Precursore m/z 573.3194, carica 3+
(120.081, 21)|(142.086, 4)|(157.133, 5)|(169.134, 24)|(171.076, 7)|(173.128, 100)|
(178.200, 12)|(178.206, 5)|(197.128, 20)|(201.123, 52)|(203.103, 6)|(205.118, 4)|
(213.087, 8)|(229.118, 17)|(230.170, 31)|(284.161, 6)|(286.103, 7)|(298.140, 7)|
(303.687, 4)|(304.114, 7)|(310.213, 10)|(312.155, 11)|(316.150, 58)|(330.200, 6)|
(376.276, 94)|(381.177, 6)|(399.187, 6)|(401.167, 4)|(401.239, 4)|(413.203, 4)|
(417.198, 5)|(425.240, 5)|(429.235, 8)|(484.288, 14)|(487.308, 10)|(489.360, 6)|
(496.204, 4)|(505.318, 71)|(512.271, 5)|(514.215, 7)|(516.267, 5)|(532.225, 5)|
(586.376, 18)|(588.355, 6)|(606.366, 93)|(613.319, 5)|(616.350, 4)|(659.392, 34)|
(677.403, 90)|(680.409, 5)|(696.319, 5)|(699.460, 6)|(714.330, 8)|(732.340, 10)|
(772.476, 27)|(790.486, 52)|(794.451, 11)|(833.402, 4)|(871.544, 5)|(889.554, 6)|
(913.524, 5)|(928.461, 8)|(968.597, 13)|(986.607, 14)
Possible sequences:
  SLDLSTDPVLATEK[+229.1629] (confidence 99%)
PTMs: a TMT 6/10/11-plex tag on K14
Elemental formula: C72[13C]4H129N16[15N]O27
Matched intensity: 84%
Bonds covered: 11 of 13
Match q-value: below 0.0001
Observed mass: 1716.936 Da
Order not fixed by the main ion series: S1-L2, T6-D7
Explained peaks: y1 (376.276); y2 (505.318); y3 (606.366); y3²⁺ (303.687); y4 (677.403); y5 (790.486); y6 (889.554); y7 (986.607); b2 (201.123); b3 (316.150); b4 (429.235); b5 (516.267); b7 (732.340); b9 (928.461); y2-H2O (487.308); y3-H2O (588.355); y4-H2O (659.392); y4-H2O²⁺ (330.200); y5-H2O (772.476); y6-H2O (871.544); y7-H2O (968.597); b3-H2O (298.140); b7-H2O (714.330); a2 (173.128); a4 (401.239); internal PV-CO (169.134); internal PV (197.128); internal DP (213.087); internal LD (229.118); internal STD-H2O (286.103); internal STD (304.114); internal PVL (310.213); internal DPV (312.155); internal STDP (401.167); internal TDPV (413.203); internal DLST (417.198); internal DPVL (425.240); whole tag (230.170)

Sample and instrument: The sample is from Mus musculus. Experimental condition: run type: fraction series; material: liver; genotype: Hlcs floxed; time: 24 h fasted; tmt mix: eGFP-injected control and iCre-injected Hlcs liver knockout; fraction: 20. The proteins underwent trypsin digestion. Spectra were recorded on Orbitrap Fusion Lumos using HCD fragmentation.